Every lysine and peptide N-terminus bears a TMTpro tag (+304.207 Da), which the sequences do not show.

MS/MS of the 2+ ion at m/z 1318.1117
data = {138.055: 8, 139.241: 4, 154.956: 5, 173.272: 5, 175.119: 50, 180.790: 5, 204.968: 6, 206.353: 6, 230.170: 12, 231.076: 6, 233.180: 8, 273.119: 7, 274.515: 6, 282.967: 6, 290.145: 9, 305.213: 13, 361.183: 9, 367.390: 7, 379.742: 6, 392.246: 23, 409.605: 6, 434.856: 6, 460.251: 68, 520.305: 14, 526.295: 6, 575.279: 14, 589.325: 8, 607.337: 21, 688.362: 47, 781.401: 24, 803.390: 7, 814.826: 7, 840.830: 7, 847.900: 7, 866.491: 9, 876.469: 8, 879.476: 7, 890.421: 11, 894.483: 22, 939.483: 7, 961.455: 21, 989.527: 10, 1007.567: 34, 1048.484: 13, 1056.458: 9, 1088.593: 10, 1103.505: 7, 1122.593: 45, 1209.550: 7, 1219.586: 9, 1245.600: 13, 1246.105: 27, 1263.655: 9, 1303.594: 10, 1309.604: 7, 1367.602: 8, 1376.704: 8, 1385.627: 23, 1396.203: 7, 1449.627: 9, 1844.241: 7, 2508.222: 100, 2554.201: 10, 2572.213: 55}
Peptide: SQSSSLLDM(+15.99)GNM(+15.99)SASDLDVADR [0.99]
Mods: oxidation on M9 and oxidation on M12
Formula: C98[13C]7H176N28[15N]2O44S2
Bond coverage: 17 of 21
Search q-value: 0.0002
Protein: Exocyst complex component 1 (Exoc1, Q8R3S6)
Residues: 487-508
Taxon: Mus musculus
Measured neutral mass: 2634.209 Da
Stretches of unproven order: M9-M12
Fragment annotation: y1 175.119 | y2-NH3 273.119 | y2 290.145 | whole tag 305.213 | y3 361.183 | b1 392.246 | y4 460.251 | b2 520.305 | y5 575.279 | b3-H2O 589.325 | b3 607.337 | y6 688.362 | b5 781.401 | y7 803.390 | y15++ 814.826 | a6 866.491 | b6-H2O 876.469 | y8 890.421 | b6 894.483 | y9 961.455 | b7 1007.567 | y10 1048.484 | b8 1122.593 | precursor-NH3++ 1309.604 | b11-CH4SO 1376.704 | y14-CH4SO 1449.627

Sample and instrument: The sample is from Mus musculus. Conditions of this sample: strain: C57BL/6J; genotype: wild type; mixed in run: ages 6, 15, 24 and 30 months. Cleavage enzyme: trypsin. Analysis was carried out on Orbitrap Fusion Lumos.